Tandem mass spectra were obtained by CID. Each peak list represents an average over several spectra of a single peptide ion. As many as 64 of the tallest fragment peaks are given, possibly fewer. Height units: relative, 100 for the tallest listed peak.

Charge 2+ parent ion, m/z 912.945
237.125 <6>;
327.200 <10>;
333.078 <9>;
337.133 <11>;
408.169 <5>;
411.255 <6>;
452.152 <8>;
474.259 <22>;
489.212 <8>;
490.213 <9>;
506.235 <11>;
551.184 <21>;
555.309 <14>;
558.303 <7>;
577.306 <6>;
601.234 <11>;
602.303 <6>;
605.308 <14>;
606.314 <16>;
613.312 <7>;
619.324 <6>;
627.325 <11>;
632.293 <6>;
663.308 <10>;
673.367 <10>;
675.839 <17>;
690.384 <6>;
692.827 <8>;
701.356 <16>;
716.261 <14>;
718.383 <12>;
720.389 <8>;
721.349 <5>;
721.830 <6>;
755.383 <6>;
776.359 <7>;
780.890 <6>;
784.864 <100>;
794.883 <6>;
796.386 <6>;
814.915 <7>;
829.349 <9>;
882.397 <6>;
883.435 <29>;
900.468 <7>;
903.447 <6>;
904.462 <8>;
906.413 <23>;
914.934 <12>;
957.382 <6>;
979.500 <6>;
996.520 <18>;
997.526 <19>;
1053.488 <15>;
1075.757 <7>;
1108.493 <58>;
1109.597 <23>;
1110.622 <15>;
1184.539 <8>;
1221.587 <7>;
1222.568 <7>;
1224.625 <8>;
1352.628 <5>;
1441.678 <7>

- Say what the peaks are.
  601.23 is y5, 716.26 is y6, 829.35 is y7, 411.26 is b4, 627.33 is b6, 755.38 is b7, 883.44 is b8, 996.52 is b9, 1109.60 is b10, 1224.63 is b11, 1441.68 is b13, 979.50 is b9-NH3, 333.08 is internal DC(+57.02)G, 997.53 is b9 M+1

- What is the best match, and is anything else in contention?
  PISLSEQQLIDC(+57.02)GFAF
P(correct): 99%
Not ruled out: -